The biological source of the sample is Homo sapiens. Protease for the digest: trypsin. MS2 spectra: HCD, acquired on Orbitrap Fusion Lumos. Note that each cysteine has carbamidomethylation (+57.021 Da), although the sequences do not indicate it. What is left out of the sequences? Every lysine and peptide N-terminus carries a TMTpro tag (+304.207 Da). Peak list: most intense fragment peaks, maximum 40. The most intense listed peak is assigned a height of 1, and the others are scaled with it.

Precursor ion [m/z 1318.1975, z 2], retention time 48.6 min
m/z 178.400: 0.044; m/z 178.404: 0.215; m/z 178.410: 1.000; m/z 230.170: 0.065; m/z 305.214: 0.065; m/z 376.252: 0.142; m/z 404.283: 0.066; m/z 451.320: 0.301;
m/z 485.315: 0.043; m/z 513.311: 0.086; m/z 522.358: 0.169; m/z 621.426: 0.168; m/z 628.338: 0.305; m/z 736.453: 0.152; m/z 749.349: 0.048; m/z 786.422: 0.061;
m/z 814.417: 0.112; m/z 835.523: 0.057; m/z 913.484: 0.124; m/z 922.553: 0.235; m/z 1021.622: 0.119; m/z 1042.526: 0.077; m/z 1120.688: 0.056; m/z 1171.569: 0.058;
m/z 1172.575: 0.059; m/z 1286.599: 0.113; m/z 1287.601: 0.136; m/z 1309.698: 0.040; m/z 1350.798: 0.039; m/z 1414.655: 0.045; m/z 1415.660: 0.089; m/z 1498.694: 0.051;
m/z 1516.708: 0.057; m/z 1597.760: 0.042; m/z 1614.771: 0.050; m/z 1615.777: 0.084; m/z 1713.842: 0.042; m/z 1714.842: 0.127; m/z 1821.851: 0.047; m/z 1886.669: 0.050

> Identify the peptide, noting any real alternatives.
AHDWVEEDQTVVSVDVAK
Probability: 99%

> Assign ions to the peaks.
y1 (451.320), y2 (522.358), y3 (621.426), y4 (736.453), y5 (835.523), y6 (922.553), y7 (1021.622), y8 (1120.688), b1 (376.252), b2 (513.311), b3 (628.338), b4 (814.417), b5 (913.484), b6 (1042.526), b7 (1171.569), b8 (1286.599), b9 (1414.655), b11 (1614.771), b12 (1713.842), b10-H2O(2+) (749.349), b11-NH3 (1597.760), a2 (485.315), a4 (786.422), tag ion (305.214), b7 M+1 (1172.575), b8 M+1 (1287.601), b11 M+1 (1615.777)

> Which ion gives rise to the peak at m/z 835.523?
Identity of m/z 835.523: y5 - the last 5 residues (VDVAK), charge 1+.

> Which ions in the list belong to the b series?
b1, b2, b3, b4, b5, b6, b7, b8, b9, b11 and b12.

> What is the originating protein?
Protein NOXP20 (FAM114A1, Q8IWE2), residues 392 to 409.

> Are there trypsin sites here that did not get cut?
Missed cleavages: none.